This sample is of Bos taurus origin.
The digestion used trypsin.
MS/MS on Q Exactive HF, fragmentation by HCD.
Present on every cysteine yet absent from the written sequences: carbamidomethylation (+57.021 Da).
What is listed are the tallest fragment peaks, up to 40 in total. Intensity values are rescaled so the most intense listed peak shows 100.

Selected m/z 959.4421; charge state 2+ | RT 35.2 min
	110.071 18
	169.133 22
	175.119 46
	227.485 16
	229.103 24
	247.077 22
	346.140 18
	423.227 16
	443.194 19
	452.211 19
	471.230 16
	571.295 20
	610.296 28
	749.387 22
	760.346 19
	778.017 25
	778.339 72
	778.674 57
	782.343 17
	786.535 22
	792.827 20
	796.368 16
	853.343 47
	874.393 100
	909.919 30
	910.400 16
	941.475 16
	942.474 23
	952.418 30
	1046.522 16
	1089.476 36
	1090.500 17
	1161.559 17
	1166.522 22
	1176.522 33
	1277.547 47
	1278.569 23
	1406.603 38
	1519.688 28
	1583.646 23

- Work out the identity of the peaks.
  110.071 -> H immonium, 175.119 -> y1, 229.103 -> PM internal, 471.230 -> PMLE internal, 760.346 -> y12^2+, 853.343 -> y6, 874.393 -> y14^2+, 909.919 -> y15^2+, 952.418 -> y7, 1089.476 -> y8, 1176.522 -> y9, 1277.547 -> y10, 1406.603 -> y11, 1519.688 -> y12

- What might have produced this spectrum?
  VAPMLETSHVFCCPNR (prob. 99%)

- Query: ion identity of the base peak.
  The signal at m/z 874.393 is annotated y14^2+: the last 14 residues (PMLETSHVFCCPNR), charge 2+.